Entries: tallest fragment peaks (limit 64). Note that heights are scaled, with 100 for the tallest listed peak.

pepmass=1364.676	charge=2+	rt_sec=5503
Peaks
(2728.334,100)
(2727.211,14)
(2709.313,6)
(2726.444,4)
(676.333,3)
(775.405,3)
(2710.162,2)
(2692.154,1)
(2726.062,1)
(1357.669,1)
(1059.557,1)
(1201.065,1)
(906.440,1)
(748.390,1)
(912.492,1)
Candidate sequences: {"TLLAVGGWNFGTQQFTTMVSTQANR": 0.90}
Calculated monoisotopic mass: 2727.3439 Da
Explained intensity: 78%
Backbone bonds with an ion: 6 of 24
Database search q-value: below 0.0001
Protein: chitinase (LOC116043514, A0A8D0AGS5)
Protein positions: 92-116
Neutral mass: 2727.337 Da
Fragment ions: 676.333 -> y(6), 775.405 -> y(7), 906.440 -> y(8), 912.492 -> b(9), 1059.557 -> b(10), 1201.065 -> y(22)^2+, 2728.334 -> precursor

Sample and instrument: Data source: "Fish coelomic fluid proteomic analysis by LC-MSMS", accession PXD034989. Proteolysis was carried out with trypsin. Instrument: timsTOF Pro.